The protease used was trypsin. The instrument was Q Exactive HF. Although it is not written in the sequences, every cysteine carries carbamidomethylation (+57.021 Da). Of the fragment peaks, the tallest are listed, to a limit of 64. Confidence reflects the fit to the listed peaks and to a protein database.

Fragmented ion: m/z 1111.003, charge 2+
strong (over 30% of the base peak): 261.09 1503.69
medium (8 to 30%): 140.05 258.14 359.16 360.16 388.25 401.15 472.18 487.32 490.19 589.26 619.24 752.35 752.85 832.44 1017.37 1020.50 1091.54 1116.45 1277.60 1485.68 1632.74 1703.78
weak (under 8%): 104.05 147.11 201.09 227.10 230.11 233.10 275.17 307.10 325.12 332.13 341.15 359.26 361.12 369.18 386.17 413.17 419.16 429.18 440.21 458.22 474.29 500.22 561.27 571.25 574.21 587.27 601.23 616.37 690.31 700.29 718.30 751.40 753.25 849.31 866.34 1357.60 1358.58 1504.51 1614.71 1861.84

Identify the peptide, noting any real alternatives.
MEVSAAEPEGEAGMSEEVLQK
Assignment confidence: near certain, 99%

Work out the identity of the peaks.
104.05 (imm. M), 147.11 (y1), 201.09 (AE internal), 227.10 (EP internal), 230.11 (SAA internal), 233.10 (a2), 258.14 (y2-NH3), 261.09 (b2), 275.17 (y2), 359.16 (SAAE internal), 360.16 (b3), 369.18 (AAEP internal), 388.25 (y3), 413.17 (EPEG internal), 429.18 (b4-H2O), 487.32 (y4), 500.22 (b5-H2O), 561.27 (a6), 571.25 (b6-H2O), 589.26 (b6), 616.37 (y5), 690.31 (a7), 700.29 (b7-H2O), 718.30 (b7), 752.35 (y14 2+), 752.85 (y14 2+ 13C), 832.44 (y7), 1020.50 (y9), 1091.54 (y10), 1277.60 (y12), 1485.68 (y14-H2O), 1503.69 (y14), 1632.74 (y15), 1703.78 (y16), 1861.84 (y18)

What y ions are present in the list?
y1, y2, y3, y4, y5, y7, y9, y10, y12, y14, y15, y16 and y18.

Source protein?
Pre-mRNA-processing factor 19 (LOC116308026, A0A6P8JCD1, Actinia tenebrosa), residues 264 to 284.

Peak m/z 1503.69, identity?
At m/z 1503.69 the ion is y14, which denotes the last 14 residues (PEGEAGMSEEVLQK), charge 1+.